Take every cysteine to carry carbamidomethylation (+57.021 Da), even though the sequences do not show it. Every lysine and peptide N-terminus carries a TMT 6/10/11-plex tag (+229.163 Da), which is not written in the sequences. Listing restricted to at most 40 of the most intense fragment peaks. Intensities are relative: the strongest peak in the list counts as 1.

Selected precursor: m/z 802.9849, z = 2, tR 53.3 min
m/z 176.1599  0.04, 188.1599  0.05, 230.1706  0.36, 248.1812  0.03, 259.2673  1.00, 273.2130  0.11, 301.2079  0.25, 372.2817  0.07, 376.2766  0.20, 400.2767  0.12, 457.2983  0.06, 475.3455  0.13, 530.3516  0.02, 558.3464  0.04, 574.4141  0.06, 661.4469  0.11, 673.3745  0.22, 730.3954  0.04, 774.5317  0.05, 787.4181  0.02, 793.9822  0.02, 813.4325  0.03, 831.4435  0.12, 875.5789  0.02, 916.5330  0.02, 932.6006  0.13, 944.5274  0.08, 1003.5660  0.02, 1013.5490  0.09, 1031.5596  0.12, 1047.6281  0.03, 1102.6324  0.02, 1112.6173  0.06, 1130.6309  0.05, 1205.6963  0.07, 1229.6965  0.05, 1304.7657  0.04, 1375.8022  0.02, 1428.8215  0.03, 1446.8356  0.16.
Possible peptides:
1. AVGTN(+0.98)GTLSVVK (0.99)
Modified residues: deamidation on N5; Mass error: +0.1 ppm; Share of listed intensity explained: 67%; Bonds covered: 11 of 11; Protein match: 33 kDa chaperonin (hslO, P37565); Taxon: Bacillus subtilis
Ions assigned: [(230.17, "cleaved tag"), (273.21, "a1"), (301.21, "b1"), (372.28, "a2"), (376.28, "y1"), (400.28, "b2"), (457.30, "b3"), (475.35, "y2"), (530.35, "a4"), (558.35, "b4"), (574.41, "y3"), (661.45, "y4"), (673.37, "b5"), (730.40, "b6"), (774.53, "y5"), (793.98, "precursor-H2O(2+)"), (813.43, "b7-H2O"), (831.44, "b7"), (875.58, "y6"), (916.53, "a8"), (932.60, "y7"), (944.53, "b8"), (1003.57, "a9"), (1013.55, "b9-H2O"), (1031.56, "b9"), (1047.63, "y8"), (1102.63, "a10"), (1112.62, "b10-H2O"), (1130.63, "b10"), (1205.70, "y10"), (1229.70, "b11"), (1304.77, "y11")]

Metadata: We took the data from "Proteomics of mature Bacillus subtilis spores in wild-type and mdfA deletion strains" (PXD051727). Sample source (organism): Bacillus subtilis PY79. Recorded for this sample: strain: PY79; material: mature spores; extract: high pH reversed-phase peptide fraction; fraction: 5. enzyme=trypsin. Mass spectrometer: Orbitrap Fusion.